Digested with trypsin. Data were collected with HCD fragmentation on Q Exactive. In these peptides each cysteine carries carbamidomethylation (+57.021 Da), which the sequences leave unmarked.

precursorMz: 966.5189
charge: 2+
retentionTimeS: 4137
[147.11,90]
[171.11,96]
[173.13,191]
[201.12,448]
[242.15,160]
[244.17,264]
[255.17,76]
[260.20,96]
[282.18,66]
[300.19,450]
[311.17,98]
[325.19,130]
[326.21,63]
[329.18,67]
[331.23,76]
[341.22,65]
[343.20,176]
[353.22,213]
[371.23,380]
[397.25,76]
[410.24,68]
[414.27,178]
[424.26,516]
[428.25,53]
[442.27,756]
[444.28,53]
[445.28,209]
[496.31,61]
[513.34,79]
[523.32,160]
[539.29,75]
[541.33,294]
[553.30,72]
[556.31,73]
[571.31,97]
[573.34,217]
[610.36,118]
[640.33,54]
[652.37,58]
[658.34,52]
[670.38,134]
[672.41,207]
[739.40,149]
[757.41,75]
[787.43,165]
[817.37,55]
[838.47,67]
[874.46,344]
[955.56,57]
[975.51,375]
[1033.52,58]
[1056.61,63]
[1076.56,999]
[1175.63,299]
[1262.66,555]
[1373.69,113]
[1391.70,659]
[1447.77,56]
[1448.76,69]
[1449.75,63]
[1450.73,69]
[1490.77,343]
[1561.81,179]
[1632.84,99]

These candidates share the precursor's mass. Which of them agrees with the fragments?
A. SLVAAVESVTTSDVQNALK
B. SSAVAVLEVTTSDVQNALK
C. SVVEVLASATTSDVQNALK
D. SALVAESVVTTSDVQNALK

Answer A: SLVAAVESVTTSDVQNALK.

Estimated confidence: 99%
Peaks accounted for: {"147.11": "y1", "260.20": "y2", "331.23": "y3", "445.28": "y4", "573.34": "y5", "672.41": "y6", "787.43": "y7", "874.46": "y8", "975.51": "y9", "1076.56": "y10", "1175.63": "y11", "1262.66": "y12", "1391.70": "y13", "1490.77": "y14", "1561.81": "y15", "1632.84": "y16", "201.12": "b2", "300.19": "b3", "371.23": "b4", "442.27": "b5", "541.33": "b6", "670.38": "b7", "757.41": "b8", "428.25": "y4-NH3", "556.31": "y5-NH3", "1373.69": "y13-H2O", "282.18": "b3-H2O", "353.22": "b4-H2O", "424.26": "b5-H2O", "523.32": "b6-H2O", "652.37": "b7-H2O", "739.40": "b8-H2O", "838.47": "b9-H2O", "173.13": "a2", "414.27": "a5", "513.34": "a6", "171.11": "internal VA", "242.15": "internal VAA", "341.22": "internal VAAV"}